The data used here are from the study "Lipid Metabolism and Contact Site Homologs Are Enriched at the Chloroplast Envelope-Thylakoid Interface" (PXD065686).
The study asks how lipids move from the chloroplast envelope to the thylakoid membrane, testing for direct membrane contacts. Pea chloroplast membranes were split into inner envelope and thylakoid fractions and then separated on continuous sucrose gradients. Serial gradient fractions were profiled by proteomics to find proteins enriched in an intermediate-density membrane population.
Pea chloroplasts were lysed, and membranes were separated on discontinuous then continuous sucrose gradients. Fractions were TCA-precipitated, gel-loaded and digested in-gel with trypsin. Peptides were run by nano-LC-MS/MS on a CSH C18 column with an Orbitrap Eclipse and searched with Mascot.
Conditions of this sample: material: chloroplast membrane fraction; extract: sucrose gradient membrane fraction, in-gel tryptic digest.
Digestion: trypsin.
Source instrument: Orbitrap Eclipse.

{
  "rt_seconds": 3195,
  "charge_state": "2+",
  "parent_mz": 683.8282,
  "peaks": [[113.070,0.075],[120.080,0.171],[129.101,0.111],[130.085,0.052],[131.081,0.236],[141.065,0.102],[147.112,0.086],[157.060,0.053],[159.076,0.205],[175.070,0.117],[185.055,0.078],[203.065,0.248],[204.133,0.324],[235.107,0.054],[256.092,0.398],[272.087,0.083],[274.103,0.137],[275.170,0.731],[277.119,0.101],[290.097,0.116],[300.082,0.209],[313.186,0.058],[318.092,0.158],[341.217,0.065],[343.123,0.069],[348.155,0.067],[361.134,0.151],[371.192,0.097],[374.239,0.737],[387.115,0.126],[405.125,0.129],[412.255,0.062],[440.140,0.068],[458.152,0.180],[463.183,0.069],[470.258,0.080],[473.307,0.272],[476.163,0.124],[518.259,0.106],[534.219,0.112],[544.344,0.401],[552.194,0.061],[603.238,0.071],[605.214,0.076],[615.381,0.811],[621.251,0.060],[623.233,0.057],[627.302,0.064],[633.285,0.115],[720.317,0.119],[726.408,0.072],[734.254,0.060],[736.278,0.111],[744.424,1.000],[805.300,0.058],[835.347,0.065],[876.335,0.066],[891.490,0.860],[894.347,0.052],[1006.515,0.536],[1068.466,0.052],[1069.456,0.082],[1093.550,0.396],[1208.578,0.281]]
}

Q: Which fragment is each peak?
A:
  147.112 y1 +K
  204.133 y2 +G
  275.170 y3 +A
  374.239 y4 +V
  473.307 y5 +V
  544.344 y6 +A
  615.381 y7 +A
  744.424 y8 +E
  891.490 y9 +F
  1006.515 y10 +D
  1093.550 y11 +S
  1208.578 y12 +D
  159.076 b2 +AS
  274.103 b3 +D
  361.134 b4 +S
  476.163 b5 +D
  623.233 b6 +F
  894.347 b9 +EAA
  129.101 y1-H2O
  130.085 y1-NH3
  726.408 y8-H2O
  141.065 b2-H2O
  256.092 b3-H2O
  343.123 b4-H2O
  458.152 b5-H2O
  605.214 b6-H2O
  734.254 b7-H2O
  805.300 b8-H2O
  876.335 b9-H2O
  131.081 a2
  175.070 internal SD-CO
  185.055 internal SD-H2O
  203.065 internal SD
  272.087 internal SDS-H2O
  277.119 internal FE
  290.097 internal SDS
  300.082 internal DSD-H2O
  318.092 internal DSD
  341.217 internal AAVV
  348.155 internal FEA
  371.192 internal EAAV
  405.125 internal SDSD
  463.183 internal DFEA
  120.080 F immonium

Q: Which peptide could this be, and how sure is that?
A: ASDSDFEAAVVAGK
Certainty: very strong
Also possible: -